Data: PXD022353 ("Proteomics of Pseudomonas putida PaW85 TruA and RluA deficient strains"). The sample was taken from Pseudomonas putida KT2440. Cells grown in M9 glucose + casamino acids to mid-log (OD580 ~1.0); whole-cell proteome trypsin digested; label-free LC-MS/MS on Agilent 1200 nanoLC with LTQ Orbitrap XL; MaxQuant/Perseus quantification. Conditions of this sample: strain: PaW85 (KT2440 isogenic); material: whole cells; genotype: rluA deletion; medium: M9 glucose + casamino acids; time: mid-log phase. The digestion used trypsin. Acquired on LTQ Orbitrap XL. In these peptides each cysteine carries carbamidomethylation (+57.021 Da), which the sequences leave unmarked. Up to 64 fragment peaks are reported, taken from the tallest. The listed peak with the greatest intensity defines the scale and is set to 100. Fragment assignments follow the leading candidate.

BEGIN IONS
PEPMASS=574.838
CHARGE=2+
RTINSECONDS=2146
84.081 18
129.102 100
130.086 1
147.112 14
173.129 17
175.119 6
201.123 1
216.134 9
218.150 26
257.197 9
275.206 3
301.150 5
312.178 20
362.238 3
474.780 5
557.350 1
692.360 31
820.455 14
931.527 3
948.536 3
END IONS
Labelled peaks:
- y1 +K, 147.112
- y2 +A, 218.150
- y6, 692.360
- y7 +K, 820.455
- y8(2+) +K, 474.780
- b2 +SL, 201.123
- b8, 931.527
- y1-18, 129.102
- y1-17, 130.086
- a2, 173.129
- K-17 immonium, 84.081
Assignment: SLKKPVYDAK
Assignment confidence: confident
Modifications: none
Molecular formula: C53H89N13O15
Explained intensity: 79%
Cleavages seen: 5 of 9
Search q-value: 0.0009
Species: Pseudomonas putida
Precursor neutral mass: 1147.661 Da